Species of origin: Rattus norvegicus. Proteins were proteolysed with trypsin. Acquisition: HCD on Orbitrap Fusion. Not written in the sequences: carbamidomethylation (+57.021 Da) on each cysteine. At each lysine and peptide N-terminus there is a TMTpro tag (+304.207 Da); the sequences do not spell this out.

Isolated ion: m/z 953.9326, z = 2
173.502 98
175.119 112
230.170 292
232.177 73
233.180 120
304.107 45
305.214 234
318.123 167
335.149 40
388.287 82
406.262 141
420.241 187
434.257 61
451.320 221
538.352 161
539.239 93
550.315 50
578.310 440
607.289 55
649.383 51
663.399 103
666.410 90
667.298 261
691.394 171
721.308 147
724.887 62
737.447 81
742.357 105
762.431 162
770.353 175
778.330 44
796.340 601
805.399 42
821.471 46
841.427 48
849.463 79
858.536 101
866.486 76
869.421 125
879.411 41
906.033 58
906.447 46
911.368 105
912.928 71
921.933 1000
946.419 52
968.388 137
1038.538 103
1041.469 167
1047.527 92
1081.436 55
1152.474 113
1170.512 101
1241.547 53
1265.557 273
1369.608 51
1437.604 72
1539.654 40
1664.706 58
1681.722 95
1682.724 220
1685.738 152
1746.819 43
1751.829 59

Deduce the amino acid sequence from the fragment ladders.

Precursor at m/z 953.9326 and 2+, hence neutral mass 1905.851 Da.

y ions, from the C-terminus, starting at water plus a proton (19.018):
y1 175.119: +156.101 = R
y2 335.149: +160.030 = C(+57.02)
y4 539.239: +204.090 = possibly F + G (order not shown)
y5 667.298: +128.059 = Q
y6 796.340: +129.042 = E
y7 911.368: +115.028 = D
Beyond the last y ion, up to the whole peptide (MH+): 995.49 = an unassigned stretch

b-ion series, N-terminus onward, starting at 1.007 (a proton):
b1 406.262: +405.255 = T with the terminal +304.21
b3 578.310: +172.048 = possibly D + G (order not shown)
b4 691.394: +113.084 = L/I
b5 762.431: +71.037 = A
b6 849.463: +87.032 = S

Between the cleavages of b 849.463 and y 911.368, by the precursor mass: 147.03 = M(+15.99)

From these steps alone: T[gap 172.048]LASM[Oxidation]DEQ[gap 204.090]CR. Leu and Ile weigh the same, so both are written L.

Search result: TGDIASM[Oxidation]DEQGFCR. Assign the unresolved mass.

172.048: GD, 172.048 by calculation
204.090: GF, 204.090 by calculation
Total: 1905.852 Da calculated, 1905.851 Da from the precursor.

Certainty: high
Peak identities:
921.93: precursor-CH4SO++
796.34: y6
578.31: b3
1265.56: y11-CH4SO
667.30: y5
305.21: tag ion
691.39: b4
318.12: y2-NH3
762.43: b5
406.26: b1
1152.47: y10-CH4SO
175.12: y1
911.37: y7
663.40: a4
539.24: y4
1047.53: b8-CH4SO
849.46: b6
1437.60: y13-CH4SO
1081.44: y9-CH4SO
550.32: a3
821.47: a6
778.33: y6-H2O
335.15: y2